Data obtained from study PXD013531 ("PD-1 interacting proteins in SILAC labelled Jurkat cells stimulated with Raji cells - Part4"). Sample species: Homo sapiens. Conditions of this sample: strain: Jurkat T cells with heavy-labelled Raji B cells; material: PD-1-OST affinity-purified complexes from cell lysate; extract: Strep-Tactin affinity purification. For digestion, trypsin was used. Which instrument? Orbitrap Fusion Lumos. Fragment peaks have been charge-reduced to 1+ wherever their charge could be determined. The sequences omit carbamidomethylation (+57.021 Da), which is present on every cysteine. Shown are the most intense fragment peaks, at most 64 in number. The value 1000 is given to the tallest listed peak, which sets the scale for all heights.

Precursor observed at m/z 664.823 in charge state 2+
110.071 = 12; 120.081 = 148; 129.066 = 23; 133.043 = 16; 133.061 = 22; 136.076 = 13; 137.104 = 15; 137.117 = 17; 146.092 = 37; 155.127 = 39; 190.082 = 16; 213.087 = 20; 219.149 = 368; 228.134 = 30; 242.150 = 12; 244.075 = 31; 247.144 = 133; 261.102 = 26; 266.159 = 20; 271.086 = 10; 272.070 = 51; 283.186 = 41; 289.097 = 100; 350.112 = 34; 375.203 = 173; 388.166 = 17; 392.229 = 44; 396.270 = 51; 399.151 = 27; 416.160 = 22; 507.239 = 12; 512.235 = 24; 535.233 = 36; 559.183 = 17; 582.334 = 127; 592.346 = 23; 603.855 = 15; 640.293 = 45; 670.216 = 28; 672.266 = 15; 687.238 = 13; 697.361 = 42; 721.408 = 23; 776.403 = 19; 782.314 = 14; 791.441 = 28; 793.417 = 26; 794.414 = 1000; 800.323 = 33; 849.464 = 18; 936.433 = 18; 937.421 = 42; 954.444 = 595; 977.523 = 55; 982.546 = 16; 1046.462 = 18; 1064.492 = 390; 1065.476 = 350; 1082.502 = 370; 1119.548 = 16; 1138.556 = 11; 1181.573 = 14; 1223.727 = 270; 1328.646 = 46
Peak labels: 155.127 y1 +K[Label:13C(6)15N(2)] | 283.186 y2 +Q | 396.270 y3 +L | 582.334 y5 +GE | 697.361 y6 +D | 794.414 y7 +P | 954.444 y8 +C | 1082.502 y9 +Q | 1181.573 y10 +V | 247.144 b2 +FV | 375.203 b3 +Q | 535.233 b4 +C | 1046.462 b9 | 137.117 y1-H2O | 266.159 y2-NH3 | 776.403 y7-H2O | 936.433 y8-H2O | 937.421 y8-NH3 | 1064.492 y9-H2O | 1065.476 y9-NH3 | 219.149 a2 | 507.239 a4 | 1328.646 precursor | 213.087 internal PD | 228.134 internal VQ | 242.150 internal LQ | 261.102 internal QC-CO | 289.097 internal QC | 388.166 internal VQC | 399.151 internal PDGE | 512.235 internal PDGEL | 640.293 internal PDGELQ | 120.081 imm. F | 133.043 imm. C(cam)
Proposed sequence: FVQCPDGELQK[Label:13C(6)15N(2)], 0.99
From protein: RuvB-like 2 (RUVBL2, Q9Y230); Residues: 224-234; Species: Homo sapiens